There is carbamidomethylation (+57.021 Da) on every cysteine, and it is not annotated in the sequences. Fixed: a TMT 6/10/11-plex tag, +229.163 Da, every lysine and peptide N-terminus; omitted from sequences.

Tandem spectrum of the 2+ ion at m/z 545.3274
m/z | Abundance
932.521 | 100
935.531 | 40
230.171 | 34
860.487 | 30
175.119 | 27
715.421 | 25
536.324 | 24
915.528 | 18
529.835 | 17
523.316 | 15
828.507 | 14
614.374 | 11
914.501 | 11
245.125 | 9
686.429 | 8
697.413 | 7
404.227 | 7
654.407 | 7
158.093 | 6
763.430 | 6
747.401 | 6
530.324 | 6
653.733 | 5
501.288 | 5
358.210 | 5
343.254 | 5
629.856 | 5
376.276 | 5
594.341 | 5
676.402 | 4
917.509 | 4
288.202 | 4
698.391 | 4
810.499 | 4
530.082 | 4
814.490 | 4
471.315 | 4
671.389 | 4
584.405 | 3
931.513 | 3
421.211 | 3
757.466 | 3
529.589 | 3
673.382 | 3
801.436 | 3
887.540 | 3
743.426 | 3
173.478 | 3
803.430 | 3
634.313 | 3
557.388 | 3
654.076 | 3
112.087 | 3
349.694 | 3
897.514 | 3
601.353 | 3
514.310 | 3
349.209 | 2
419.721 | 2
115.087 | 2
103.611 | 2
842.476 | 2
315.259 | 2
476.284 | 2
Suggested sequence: LLTEAGTR
Assignment confidence: 99%
Calculated monoisotopic mass: 1088.6393 Da | Explained intensity: 27% | Cleavages seen: 7 of 7 | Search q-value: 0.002 | Source protein: Actin-related protein (ACT2, O24426) | Position in protein: 196-203 | Precursor neutral mass: 1088.640 Da | Order taken from the database: none
Annotation: tag ion (230.171), y1 (175.119), p-H2O^2 (536.324), b7 (915.528), b4 (686.429), y4 (404.227), y1-NH3 (158.093), y7 (747.401), b1 (343.254), b6 (814.490), b5 (757.466), a7 (887.540), y6 (634.313), b3 (557.388), immonium R-NH3 (112.087), a1 (315.259)

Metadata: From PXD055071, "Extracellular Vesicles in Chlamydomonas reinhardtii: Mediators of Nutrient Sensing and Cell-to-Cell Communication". Organism(s): Chlamydomonas reinhardtii. Conditions of this sample: material: extracellular vesicles from culture medium. The sample was digested using trypsin. Note that the data were acquired on Orbitrap Fusion with HCD fragmentation.